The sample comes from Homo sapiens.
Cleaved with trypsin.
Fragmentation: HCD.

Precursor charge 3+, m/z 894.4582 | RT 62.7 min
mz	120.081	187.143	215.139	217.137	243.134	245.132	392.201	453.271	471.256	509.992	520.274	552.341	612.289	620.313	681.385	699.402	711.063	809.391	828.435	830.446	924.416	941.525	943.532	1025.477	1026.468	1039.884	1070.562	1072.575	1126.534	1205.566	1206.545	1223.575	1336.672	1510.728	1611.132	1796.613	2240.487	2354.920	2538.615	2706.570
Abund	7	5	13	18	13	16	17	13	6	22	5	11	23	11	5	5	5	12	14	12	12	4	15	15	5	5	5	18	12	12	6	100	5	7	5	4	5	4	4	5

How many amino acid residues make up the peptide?
25 residues long.

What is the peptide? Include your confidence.
MLFVEPILEVSSLPTTN(+0.98)STTNSATK
Assignment confidence: 0.99

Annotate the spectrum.
120.08 (imm. F), 215.14 (int(LE-28)), 217.14 (a2), 243.13 (int(LE)), 245.13 (b2), 392.20 (b3), 453.27 (int(EPIL)), 520.27 (y5), 552.34 (int(PILEV)), 612.29 (y12(2+)), 620.31 (b5), 809.39 (y8), 830.45 (b7), 924.42 (y9), 943.53 (b8), 1025.48 (y10), 1072.58 (b9), 1126.53 (y11), 1205.57 (y12-18), 1206.55 (y12-17), 1223.58 (y12), 1336.67 (y13), 1510.73 (y15)

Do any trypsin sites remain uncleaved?
No missed cleavages.